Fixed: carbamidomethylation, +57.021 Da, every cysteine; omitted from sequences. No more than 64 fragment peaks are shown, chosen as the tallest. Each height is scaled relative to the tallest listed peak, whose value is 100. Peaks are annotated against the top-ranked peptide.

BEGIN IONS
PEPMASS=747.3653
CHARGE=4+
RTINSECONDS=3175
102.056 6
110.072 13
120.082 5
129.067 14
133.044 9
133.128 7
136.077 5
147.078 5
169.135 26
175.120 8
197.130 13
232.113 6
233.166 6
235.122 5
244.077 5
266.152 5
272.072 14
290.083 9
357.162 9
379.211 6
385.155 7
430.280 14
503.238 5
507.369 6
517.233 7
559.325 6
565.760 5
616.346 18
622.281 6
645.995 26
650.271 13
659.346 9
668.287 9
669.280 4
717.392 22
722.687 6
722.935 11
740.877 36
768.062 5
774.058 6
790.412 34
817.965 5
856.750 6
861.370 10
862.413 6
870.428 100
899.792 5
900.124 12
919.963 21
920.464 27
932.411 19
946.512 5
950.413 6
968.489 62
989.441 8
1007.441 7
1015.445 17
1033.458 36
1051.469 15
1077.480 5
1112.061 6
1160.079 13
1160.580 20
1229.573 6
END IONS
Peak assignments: 102.056 -> a1, 110.072 -> Imm-H, 129.067 -> internal GA, 133.044 -> Imm-C(cam), 136.077 -> Imm-Y, 169.135 -> internal PV-CO, 175.120 -> y1, 197.130 -> internal PV, 235.122 -> internal HP, 272.072 -> b2-H2O, 290.083 -> b2, 357.162 -> internal PVC, 379.211 -> internal LQH, 385.155 -> b3-H2O, 430.280 -> y4, 517.233 -> b10-H2O++, 559.325 -> y5, 565.760 -> b11-H2O++, 616.346 -> y6, 645.995 -> y17+++, 650.271 -> b5-H2O, 659.346 -> y12++, 668.287 -> b5, 717.392 -> y7, 740.877 -> y13++, 790.412 -> y14++, 861.370 -> b8-H2O, 870.428 -> y15++, 899.792 -> y25+++, 900.124 -> y25+++ 13C, 919.963 -> y16++, 920.464 -> y16++ 13C, 932.411 -> b9-H2O, 950.413 -> b9, 968.489 -> y17++, 1033.458 -> b10-H2O, 1051.469 -> b10, 1077.480 -> b19-NH3++, 1160.079 -> y22++, 1160.580 -> y22++ 13C, 1229.573 -> b12-H2O
Interpretation: ECLQHPGGATPVCVYTRDEVTGEAALR 0.99
Molecular formula: C125H200N38O43S2; Theoretical neutral mass: 2985.4073 Da; Backbone bonds with an ion: 14 of 26; Protein match: Tether containing UBX domain for GLUT4 (ASPSCR1, Q9BZE9); Position in protein: 126-152

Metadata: Sample species: Homo sapiens. The sample: extract: whole proteome; method: triplex SILAC (light/medium/heavy), basic reversed-phase fractionation, Q Exactive; silac mix: light DMSO, medium lenalidomide 1 uM, heavy lenalidomide 10 uM; fraction: 22. Protease for the digest: trypsin. Peptides were fragmented with HCD.